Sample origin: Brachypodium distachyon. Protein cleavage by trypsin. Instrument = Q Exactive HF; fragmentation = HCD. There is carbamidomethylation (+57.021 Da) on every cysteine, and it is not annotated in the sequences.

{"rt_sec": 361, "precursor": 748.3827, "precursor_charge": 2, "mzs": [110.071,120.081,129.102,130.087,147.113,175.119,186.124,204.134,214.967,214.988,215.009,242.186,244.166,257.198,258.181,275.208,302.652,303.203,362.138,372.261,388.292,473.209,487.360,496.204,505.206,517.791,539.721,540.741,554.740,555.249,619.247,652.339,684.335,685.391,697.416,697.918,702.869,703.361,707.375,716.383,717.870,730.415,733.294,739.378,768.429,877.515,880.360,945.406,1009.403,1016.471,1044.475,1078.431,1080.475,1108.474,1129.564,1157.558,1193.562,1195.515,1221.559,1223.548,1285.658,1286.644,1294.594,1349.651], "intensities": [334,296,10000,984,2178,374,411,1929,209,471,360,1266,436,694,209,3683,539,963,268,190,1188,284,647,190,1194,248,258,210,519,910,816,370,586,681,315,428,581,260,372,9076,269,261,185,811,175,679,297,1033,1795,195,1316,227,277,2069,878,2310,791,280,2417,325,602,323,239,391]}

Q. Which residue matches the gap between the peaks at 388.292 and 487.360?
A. A gap of 99.068 fits valine (V), residue mass 99.068.

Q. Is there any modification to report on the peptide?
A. Yes; oxidation on M2.

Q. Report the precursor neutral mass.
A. 1494.751 Da, which is the difference m/z − 1.00728 multiplied by 2.

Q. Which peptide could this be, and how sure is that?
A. AM[+15.9949]REDGGFEVIKK (prob. 99%)

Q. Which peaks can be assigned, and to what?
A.
120.081: immonium F
129.102: y1-18
130.087: y1-17
147.113: y1
257.198: y2-18
258.181: y2-17
275.208: y2
388.292: y3
487.360: y4
496.204: b9-18(2+)
505.206: b9(2+)
554.740: b10(2+)
555.249: b5-64
619.247: b5
716.383: precursor-64(2+)
733.294: b7
739.378: precursor-18(2+)
877.515: y8
880.360: b8
945.406: b9-64
1009.403: b9
1044.475: b10-64
1080.475: a10
1108.474: b10
1157.558: b11-64
1193.562: a11
1221.559: b11
1285.658: b12-64
1349.651: b12

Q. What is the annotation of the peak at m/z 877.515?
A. The m/z 877.515 peak is y8, meaning the last 8 residues (GGFEVIKK), charge 1+.

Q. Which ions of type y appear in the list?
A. y1, y2, y3, y4 and y8.